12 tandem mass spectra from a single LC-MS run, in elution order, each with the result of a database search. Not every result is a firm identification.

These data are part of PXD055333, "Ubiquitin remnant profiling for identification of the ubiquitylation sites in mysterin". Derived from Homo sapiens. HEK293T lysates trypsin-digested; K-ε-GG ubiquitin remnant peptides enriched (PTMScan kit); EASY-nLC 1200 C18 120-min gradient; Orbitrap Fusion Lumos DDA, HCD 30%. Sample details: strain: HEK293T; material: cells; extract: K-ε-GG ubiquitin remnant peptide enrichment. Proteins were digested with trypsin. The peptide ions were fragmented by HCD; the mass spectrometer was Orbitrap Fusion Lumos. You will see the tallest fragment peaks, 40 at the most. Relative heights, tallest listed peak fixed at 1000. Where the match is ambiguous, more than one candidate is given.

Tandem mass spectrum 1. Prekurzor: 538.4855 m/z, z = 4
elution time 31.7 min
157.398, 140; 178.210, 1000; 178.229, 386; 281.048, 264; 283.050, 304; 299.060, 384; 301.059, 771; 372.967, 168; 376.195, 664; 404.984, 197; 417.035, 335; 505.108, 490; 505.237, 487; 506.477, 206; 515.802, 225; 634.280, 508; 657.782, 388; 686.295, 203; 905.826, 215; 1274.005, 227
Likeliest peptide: EK(+114.04)EGSRGEEDTGQEEGGSR, 60% or another sequence or form, 40%
Matched peaks: y4 (376.20), y5 (505.24), y6 (634.28), b11-H2O^2 (657.78), b12-H2O^2 (686.30)

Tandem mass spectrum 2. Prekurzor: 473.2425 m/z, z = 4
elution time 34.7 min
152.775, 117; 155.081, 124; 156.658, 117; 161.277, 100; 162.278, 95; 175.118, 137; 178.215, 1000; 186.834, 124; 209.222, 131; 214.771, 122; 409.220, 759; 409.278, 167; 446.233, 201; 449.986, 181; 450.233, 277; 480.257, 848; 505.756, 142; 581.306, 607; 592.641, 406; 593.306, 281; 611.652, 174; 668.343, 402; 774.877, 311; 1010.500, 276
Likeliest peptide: K(+114.04)VAHSDKPGSTSTASFR, 60% or KVAHSDK(+114.04)PGSTSTASFR, 25%
The doubt is over which residue is modified.
Species: Homo sapiens
Matched peaks for the first candidate: internal-PG (155.08), y1 (175.12), y3 (409.22), y4 (480.26), y10^2 (505.76), y5 (581.31), y6 (668.34), y15^2 (774.88), y10 (1010.50)

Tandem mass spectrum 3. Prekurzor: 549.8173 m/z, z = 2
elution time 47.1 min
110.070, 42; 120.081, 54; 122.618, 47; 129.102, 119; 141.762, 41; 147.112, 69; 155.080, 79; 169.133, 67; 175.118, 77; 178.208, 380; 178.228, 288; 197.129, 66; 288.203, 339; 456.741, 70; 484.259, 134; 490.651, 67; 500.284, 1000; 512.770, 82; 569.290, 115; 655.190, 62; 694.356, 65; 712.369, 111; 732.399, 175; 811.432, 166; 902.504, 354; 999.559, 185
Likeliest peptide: VPGISK(+114.04)DLR, 99%
Molecular formula: C47H83N15O15; Bond coverage: 5 of 8; Species: Homo sapiens
Matched peaks: internal-PG (155.08), a2 (169.13), y1 (175.12), b2 (197.13), y2 (288.20), y8^2 (500.28), y5 (732.40), b7 (811.43), y7 (902.50), y8 (999.56)

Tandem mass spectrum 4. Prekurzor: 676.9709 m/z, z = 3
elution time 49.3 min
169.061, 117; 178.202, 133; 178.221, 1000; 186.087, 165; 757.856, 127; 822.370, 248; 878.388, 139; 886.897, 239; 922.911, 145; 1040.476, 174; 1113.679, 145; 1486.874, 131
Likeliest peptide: ANAEEMTK(+114.04)YHSDDYIK, 85% or another sequence or form, 15%
Molecular formula: C86H129N23O32S; Bond coverage: 5 of 15; Species: Homo sapiens
Matched peaks: b2-NH3 (169.06), b2 (186.09), y11^2 (757.86), y12^2 (822.37), y13-NH3^2 (878.39), y13^2 (886.90), y8 (1040.48)

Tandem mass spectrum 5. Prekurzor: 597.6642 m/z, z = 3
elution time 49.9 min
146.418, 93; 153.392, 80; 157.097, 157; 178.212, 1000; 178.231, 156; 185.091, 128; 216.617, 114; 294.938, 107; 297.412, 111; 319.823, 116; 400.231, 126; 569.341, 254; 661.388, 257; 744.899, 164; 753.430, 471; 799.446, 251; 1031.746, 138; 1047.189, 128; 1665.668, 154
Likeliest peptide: GVEPSPSPIKPGDIK(+114.04)R, 90%
Molecular formula: C78H131N23O25; Bond coverage: 5 of 15; Species: Homo sapiens
Matched peaks: b2 (157.10), internal-PS (185.09), y6^2 (400.23), y9^2 (569.34), y11^2 (661.39), y13^2 (753.43), y6 (799.45)

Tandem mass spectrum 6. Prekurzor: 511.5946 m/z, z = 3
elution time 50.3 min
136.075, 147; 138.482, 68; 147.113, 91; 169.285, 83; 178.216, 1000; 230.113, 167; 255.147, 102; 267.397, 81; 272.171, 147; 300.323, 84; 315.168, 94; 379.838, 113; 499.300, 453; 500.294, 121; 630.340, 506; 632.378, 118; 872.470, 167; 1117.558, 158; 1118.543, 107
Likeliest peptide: VSTQNMK(+114.04)MGGLPR, 90%
Molecular formula: C62H109N21O20S2; Bond coverage: 5 of 12; Species: Homo sapiens
Matched peaks: internal-TQ (230.11), y2-NH3 (255.15), y2 (272.17), y5 (499.30), y6 (630.34), y7 (872.47), y9 (1117.56)

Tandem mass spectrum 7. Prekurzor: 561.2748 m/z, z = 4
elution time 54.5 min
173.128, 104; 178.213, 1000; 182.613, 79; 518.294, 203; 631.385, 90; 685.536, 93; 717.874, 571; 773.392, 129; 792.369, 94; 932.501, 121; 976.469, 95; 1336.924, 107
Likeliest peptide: ADTQTYQPYNKDWIK(+114.04)EK, 85% or another sequence or form, 15%
Molecular formula: C100H148N26O33; Bond coverage: 4 of 16; Species: Homo sapiens
Matched peaks: y3 (518.29), y4 (631.39), y10^2 (717.87), y11-NH3^2 (773.39), y6 (932.50)

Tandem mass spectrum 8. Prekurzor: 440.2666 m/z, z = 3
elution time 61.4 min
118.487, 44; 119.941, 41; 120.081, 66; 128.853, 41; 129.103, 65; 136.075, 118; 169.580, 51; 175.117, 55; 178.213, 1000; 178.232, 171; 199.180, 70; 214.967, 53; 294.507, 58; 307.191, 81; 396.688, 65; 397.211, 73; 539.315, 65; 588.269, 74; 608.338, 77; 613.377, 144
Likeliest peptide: GPELPLVPVK(+114.04)R, 90%
Molecular formula: C60H103N17O16; Bond coverage: 3 of 10; Species: Homo sapiens
Matched peaks: y1 (175.12), y4^2 (307.19), b4 (397.21), y4 (613.38)

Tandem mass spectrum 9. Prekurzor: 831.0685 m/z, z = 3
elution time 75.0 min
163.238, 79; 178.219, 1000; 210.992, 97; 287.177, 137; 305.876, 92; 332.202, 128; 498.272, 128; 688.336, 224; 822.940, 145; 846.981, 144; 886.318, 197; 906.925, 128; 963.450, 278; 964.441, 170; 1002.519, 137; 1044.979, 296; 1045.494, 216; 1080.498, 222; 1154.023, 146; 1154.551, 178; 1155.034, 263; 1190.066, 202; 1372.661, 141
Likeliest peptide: LAFAYLEDLHSEFDEQHGK(+114.04)K, 70% or LAFAYLEDLHSEFDEQHGKK(+114.04), 20%
The doubt is over which residue is modified.
Species: Homo sapiens
Matched peaks for the first candidate: b3 (332.20), y14^2 (906.93), y15^2 (963.45), y16^2 (1044.98), y17^2 (1080.50), y18^2 (1154.02)

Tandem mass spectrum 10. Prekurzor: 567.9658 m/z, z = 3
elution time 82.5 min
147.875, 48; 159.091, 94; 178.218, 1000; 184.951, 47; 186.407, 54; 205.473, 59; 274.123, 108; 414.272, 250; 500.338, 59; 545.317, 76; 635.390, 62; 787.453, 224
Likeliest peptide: LC(+57.02)VDQWLK(+114.04)MPGLK, 90%
Molecular formula: C76H124N20O20S2; Bond coverage: 4 of 12; Species: Homo sapiens
Matched peaks: immonium W (159.09), b2 (274.12), y4 (414.27), y5 (545.32), y6 (787.45)

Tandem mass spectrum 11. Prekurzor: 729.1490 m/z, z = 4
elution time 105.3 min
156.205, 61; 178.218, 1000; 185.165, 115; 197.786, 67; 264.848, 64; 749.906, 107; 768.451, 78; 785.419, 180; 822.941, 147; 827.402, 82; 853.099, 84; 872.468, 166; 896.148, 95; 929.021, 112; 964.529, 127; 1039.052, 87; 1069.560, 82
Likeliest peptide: VIQQLEGAFALVFK(+114.04)SVHFPGQAVGTR, 60% or another sequence or form, 40%
Matched peaks: a2 (185.17), y8 (785.42), y14^2 (822.94), y15^2 (872.47), y16^2 (929.02), y17^2 (964.53), y10 (1069.56)

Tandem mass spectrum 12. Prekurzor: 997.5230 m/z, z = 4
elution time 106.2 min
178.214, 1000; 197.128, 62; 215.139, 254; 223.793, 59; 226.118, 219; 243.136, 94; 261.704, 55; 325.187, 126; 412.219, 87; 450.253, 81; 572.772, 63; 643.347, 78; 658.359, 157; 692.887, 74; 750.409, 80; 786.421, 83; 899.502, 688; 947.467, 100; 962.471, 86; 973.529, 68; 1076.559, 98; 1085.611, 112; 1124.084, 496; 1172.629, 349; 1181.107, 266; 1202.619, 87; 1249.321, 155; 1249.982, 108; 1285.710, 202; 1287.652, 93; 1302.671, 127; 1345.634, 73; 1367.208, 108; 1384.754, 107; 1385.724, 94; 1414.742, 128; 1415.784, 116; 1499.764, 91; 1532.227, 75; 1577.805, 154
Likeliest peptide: ELPQVSFVK(+114.04)LEAEGVPEVSEKYEISSVPTFLFFK, 75% or ELPQVSFVKLEAEGVPEVSEK(+114.04)YEISSVPTFLFFK, 10%
The doubt is over which residue is modified.
Species: Homo sapiens
Matched peaks for the first candidate: internal-VP (197.13), a2 (215.14), internal-PQ (226.12), b2 (243.14), internal-PQV (325.19), internal-PQVS (412.22), y7^2 (450.25), internal-PQVSFV (658.36), b11^2 (692.89), y7 (899.50), y9 (1085.61), y19^2 (1124.08), y10 (1172.63), y11 (1285.71), b11 (1384.75), y12 (1414.74), y13 (1577.81)